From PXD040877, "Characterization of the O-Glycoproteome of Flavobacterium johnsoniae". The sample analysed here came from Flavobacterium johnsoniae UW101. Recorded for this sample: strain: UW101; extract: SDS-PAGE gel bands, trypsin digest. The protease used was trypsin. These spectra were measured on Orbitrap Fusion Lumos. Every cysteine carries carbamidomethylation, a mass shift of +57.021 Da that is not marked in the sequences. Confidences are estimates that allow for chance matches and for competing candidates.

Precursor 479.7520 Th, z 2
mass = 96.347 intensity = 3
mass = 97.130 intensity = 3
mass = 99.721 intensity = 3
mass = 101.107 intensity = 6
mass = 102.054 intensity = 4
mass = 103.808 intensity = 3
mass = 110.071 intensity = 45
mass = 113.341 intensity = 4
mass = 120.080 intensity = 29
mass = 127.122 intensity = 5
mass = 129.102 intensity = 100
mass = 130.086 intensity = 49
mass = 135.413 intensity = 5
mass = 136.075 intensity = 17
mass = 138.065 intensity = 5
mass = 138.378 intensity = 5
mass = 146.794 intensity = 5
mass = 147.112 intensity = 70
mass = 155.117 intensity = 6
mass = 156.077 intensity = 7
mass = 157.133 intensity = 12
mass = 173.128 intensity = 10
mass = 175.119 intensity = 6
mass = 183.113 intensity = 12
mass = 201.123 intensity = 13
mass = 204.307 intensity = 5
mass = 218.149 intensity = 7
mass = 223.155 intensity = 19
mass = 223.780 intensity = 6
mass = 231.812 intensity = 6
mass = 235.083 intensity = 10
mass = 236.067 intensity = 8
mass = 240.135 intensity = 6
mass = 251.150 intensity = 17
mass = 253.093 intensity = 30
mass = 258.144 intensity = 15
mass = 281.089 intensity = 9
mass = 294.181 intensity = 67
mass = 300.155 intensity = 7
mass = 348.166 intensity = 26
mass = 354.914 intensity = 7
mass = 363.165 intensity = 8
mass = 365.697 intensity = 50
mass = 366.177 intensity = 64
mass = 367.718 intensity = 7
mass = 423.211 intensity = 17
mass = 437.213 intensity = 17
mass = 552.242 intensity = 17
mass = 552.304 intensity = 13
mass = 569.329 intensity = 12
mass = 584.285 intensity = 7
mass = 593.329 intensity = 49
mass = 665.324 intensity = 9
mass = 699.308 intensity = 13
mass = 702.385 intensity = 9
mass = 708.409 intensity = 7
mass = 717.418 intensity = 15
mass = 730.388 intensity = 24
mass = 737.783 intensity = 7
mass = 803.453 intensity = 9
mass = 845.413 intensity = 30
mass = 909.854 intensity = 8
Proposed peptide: IDHIGEFK
Confidence: high, 99%
PTMs: none | Molecular formula: C44H67N11O13 | Calculated mass: 957.4920 Da | Precursor error: -2.6 ppm | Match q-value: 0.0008 | Measured neutral mass: 957.489 Da
Fragment ions: 147.11 [y1+] | 294.18 [y2+] | 593.33 [y5+] | 730.39 [y6+] | 365.70 [y6++] | 845.41 [y7+] | 423.21 [y7++] | 366.18 [b3+] | 240.14 [b4++] | 665.32 [b6+] | 129.10 [y1-H2O+] | 130.09 [y1-NH3+] | 348.17 [b3-H2O+] | 201.12 [a2+] | 223.16 [internal HI-CO] | 251.15 [internal HI] | 253.09 [internal DH] | 300.16 [internal IGE] | 437.21 [internal HIGE] | 101.11 [Imm-K] | 102.05 [Imm-E] | 110.07 [Imm-H] | 120.08 [Imm-F]